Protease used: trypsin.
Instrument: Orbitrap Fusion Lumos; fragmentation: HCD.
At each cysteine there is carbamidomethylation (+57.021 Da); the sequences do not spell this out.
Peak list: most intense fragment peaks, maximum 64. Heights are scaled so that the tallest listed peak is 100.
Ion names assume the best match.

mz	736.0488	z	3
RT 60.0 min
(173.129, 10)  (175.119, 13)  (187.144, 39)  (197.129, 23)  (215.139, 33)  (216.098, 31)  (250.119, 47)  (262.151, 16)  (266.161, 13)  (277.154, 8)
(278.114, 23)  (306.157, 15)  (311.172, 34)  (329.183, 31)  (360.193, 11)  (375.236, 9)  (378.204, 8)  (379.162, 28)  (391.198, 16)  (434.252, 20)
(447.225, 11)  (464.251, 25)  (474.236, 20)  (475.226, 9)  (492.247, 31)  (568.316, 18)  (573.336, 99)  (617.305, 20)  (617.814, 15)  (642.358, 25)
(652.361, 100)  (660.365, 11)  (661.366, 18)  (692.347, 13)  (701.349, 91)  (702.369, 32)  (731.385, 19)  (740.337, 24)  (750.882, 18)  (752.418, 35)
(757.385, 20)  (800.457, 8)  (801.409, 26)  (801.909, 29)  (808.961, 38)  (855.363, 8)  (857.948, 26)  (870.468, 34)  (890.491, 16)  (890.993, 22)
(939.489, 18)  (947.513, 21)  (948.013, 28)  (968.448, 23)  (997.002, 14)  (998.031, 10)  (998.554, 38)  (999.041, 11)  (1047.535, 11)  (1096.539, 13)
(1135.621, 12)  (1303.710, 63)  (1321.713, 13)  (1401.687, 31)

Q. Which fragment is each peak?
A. [(175.119, "y1 +R"), (262.151, "y2 +S"), (375.236, "y3 +L"), (573.336, "y5 +PT"), (740.337, "y6 +S(+79.97)"), (855.363, "y7 +D"), (968.448, "y8 +L"), (1096.539, "y9 +K"), (617.305, "y10^2+ +H"), (1401.687, "y12 +PA"), (701.349, "y12^2+"), (750.882, "y13^2+ +V"), (801.409, "y14^2+ +T"), (857.948, "y15^2+ +L"), (939.489, "y16^2+ +Y"), (215.139, "b2 +IT"), (329.183, "b3 +N"), (492.247, "b4 +Y"), (642.358, "y6-H3PO4"), (757.385, "y7-H3PO4"), (870.468, "y8-H3PO4"), (1135.621, "y10-H3PO4"), (568.316, "y10-H3PO4^2+"), (1303.710, "y12-H3PO4"), (652.361, "y12-H3PO4^2+"), (692.347, "y12-H2O^2+"), (752.418, "y14-H3PO4^2+"), (808.961, "y15-H3PO4^2+"), (890.491, "y16-H3PO4^2+"), (947.513, "y17-H3PO4^2+"), (998.031, "y18-H3PO4^2+"), (197.129, "b2-H2O"), (311.172, "b3-H2O"), (474.236, "b4-H2O"), (187.144, "a2"), (464.251, "a4"), (216.098, "internal TN"), (250.119, "internal NY-CO"), (266.161, "internal HK"), (277.154, "internal YL"), (278.114, "internal NY"), (306.157, "internal PAH"), (360.193, "internal YLT-H2O"), (378.204, "internal YLT"), (379.162, "internal TNY"), (391.198, "internal NYL"), (434.252, "internal PAHK"), (801.909, "y14^2+ iso1"), (890.993, "y16-H3PO4^2+ iso1"), (948.013, "y17-H3PO4^2+ iso1")]

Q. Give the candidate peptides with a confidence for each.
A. ITNYLTVPAHKLDS(+79.97)PTLSR
Posterior probability: 99%

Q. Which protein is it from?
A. Sodium/hydrogen exchanger 1 (Slc9a1, Q61165), residues 684 to 702.

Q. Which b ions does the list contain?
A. b2, b3 and b4.